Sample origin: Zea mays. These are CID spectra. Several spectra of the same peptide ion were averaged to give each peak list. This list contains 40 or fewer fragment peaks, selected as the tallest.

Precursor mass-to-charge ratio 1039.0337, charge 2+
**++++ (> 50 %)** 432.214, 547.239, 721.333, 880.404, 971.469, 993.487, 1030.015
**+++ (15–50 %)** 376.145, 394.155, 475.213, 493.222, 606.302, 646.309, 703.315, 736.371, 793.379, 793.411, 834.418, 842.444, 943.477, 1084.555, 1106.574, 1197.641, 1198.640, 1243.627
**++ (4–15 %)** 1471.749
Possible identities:
* ETYVLDLHILSFVN[Deamidated]GAER [firm]
Calculated monoisotopic mass: 2076.0528 Da | Matched intensity: 97% | Protein: TRIBOA-glucoside O-methyltransferase BX7 (BX7, B1P123) | Residues: 336-353 | Protein's organism: Zea mays | Residues whose order the peaks leave open: E1-Y3, G15-R18
Ion assignments: y(4) = 432.214, y(5) = 547.239, y(6) = 646.309, y(7) = 793.379, y(8) = 880.404, y(9) = 993.487, y(10) = 1106.574, y(11) = 1243.627, y(13) = 1471.749, y(13)^2 = 736.371, y(15)^2 = 842.444, b(3) = 394.155, b(4) = 493.222, b(5) = 606.302, b(6) = 721.333, b(7) = 834.418, b(8) = 971.469, b(9) = 1084.555, b(10) = 1197.641, b(3)-H2O = 376.145, b(4)-H2O = 475.213, b(6)-H2O = 703.315, a(8) = 943.477, p-H2O^2 = 1030.015, b(10) 13C = 1198.640